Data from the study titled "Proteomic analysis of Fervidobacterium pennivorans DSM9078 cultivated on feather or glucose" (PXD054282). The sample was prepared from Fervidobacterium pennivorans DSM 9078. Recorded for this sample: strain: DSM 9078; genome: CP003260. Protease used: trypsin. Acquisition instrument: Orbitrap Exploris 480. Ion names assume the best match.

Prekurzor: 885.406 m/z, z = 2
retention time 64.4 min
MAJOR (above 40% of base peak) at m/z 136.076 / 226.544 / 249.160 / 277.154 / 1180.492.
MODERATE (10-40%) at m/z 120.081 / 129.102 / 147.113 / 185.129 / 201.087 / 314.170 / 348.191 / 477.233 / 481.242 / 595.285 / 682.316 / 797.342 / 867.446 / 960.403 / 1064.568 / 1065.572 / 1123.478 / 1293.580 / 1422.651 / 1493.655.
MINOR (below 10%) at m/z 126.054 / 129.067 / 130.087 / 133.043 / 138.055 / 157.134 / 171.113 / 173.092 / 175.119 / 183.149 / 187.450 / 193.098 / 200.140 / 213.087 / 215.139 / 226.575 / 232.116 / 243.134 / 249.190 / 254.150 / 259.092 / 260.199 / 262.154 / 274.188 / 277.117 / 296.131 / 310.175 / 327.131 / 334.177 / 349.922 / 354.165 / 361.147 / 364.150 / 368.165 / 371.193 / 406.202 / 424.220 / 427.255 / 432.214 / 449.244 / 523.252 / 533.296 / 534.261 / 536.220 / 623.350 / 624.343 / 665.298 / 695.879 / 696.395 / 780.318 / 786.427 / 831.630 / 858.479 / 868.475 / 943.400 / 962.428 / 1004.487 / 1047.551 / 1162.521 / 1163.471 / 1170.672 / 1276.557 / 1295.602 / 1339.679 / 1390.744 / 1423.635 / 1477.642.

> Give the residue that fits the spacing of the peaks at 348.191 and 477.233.
A residue mass of 129.043, that of glutamate (E), matches the observed gap of 129.042.

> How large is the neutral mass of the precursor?
1768.797 Da, i.e. (m/z − 1.00728) × 2.

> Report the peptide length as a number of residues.
Residues: 15.

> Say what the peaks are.
y1 +K (147.113) | y2 +Y (310.175) | y3 +N (424.220) | y4 +G (481.242) | y5 +N (595.285) | y6 +S (682.316) | y7 +D (797.342) | y8 +Y (960.403) | y9 +Y (1123.478) | y10 +G (1180.492) | y11 +L (1293.580) | y13 +AE (1493.655) | b2 +YL (277.154) | b3 +A (348.191) | b4 +E (477.233) | y1-H2O (129.102) | y1-NH3 (130.087) | y6-NH3 (665.298) | y7-NH3 (780.318) | y10-NH3 (1163.471) | y11-NH3 (1276.557) | a2 (249.160) | internal-LA-CO (157.134) | internal-LG (171.113) | internal-AE-CO (173.092) | internal-LA (185.129) | internal-AE (201.087) | internal-EL-CO (215.139) | internal-EL (243.134) | internal-LAE (314.170) | internal-LGY (334.177) | internal-AELG (371.193) | internal-LAEL (427.255) | imm Y (136.076)

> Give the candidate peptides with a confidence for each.
YLAELGYYDSNGNYK - confident, 99%

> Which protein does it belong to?
DUF4912 domain-containing protein (Ferpe_1205, H9UCQ0), residues 172 to 186.

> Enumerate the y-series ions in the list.
y1, y2, y3, y4, y5, y6, y7, y8, y9, y10, y11 and y13.

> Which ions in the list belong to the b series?
b2, b3 and b4.

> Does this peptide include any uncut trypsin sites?
No site was missed.